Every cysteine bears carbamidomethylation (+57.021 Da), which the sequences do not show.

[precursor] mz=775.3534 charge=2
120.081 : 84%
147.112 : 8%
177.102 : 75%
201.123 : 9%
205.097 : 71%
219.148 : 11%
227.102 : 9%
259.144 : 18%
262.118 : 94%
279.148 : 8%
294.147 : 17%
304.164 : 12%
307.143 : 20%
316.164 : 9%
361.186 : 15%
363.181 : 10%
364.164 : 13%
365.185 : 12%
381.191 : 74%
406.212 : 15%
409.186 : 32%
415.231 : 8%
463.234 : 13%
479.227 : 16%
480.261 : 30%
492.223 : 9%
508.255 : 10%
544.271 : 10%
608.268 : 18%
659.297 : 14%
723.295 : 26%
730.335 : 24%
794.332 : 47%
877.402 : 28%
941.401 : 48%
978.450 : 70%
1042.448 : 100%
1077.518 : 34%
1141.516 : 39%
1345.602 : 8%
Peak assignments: 147.112 = y1, 294.147 = y2, 365.185 = y3, 479.227 = y4, 608.268 = y5, 723.295 = y6, 794.332 = y7, 941.401 = y8, 1042.448 = y9, 1141.516 = y10, 1345.602 = y12, 205.097 = b2, 262.118 = b3, 409.186 = b4, 508.255 = b5, 415.231 = y4-CH4SO, 544.271 = y5-CH4SO, 659.297 = y6-CH4SO, 730.335 = y7-CH4SO, 877.402 = y8-CH4SO, 978.450 = y9-CH4SO, 1077.518 = y10-CH4SO, 177.102 = a2, 381.191 = a4, 480.261 = a5, 201.123 = int VT, 304.164 = int GFV, 120.081 = imm(F)
Best candidate: GFGFVTFADENAM(ox)K
Estimated confidence: secure, 99%
Lower-ranked matches: none
PTMs: oxidation on M13
Monoisotopic mass: 1548.6919 Da
Precursor error: +0.2 ppm
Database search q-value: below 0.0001
Source protein: RRM domain-containing protein (AXG93_2415s1390, A0A176VUT7)
Taxon: Marchantia polymorpha
Order not shown by the fragments: G1-F2

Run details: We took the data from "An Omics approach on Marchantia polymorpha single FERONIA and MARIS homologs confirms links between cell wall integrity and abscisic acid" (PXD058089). The sample was obtained from Marchantia polymorpha. The sample: run type: fraction series; material: thallus with rhizoids; pooled conditions: Tak-1, Tak-2, Mpfer-1, Mpmri-1; extract: strong cation exchange fractionation; fraction: SCX fraction 8. Enzymatic digestion was performed using trypsin. For these measurements the instrument was Q Exactive Plus and fragmentation was done by HCD.